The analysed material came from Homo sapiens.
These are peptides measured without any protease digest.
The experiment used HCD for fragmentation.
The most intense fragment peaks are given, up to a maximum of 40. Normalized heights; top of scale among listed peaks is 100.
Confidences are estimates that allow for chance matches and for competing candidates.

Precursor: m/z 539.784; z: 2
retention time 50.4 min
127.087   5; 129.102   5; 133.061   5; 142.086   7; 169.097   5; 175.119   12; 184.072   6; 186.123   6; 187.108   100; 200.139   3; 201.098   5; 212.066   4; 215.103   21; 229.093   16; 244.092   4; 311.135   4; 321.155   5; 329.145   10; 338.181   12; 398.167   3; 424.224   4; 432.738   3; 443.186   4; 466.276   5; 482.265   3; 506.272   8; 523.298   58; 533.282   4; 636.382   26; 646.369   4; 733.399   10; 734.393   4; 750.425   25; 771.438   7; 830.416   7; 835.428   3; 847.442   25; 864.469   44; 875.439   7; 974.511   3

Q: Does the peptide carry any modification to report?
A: No, there is none to report.

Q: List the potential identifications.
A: DVNNIGKYR 99%

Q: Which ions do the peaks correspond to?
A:
  175.12 y1
  186.12 GK internal
  187.11 a2
  201.10 NN-CO internal
  215.10 b2
  229.09 NN internal
  311.14 b3-H2O
  321.16 y2-NH3
  329.15 b3
  338.18 y2
  424.22 y7-NH3++
  432.74 y7++
  443.19 b4
  466.28 y3
  506.27 y4-NH3
  523.30 y4
  636.38 y5
  733.40 y6-NH3
  750.43 y6
  847.44 y7-NH3
  864.47 y7

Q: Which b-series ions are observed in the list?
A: b2, b3 and b4.

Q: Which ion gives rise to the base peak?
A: The identity of the m/z 187.108 peak is a2: the first 2 residues (DV), charge 1+, minus CO.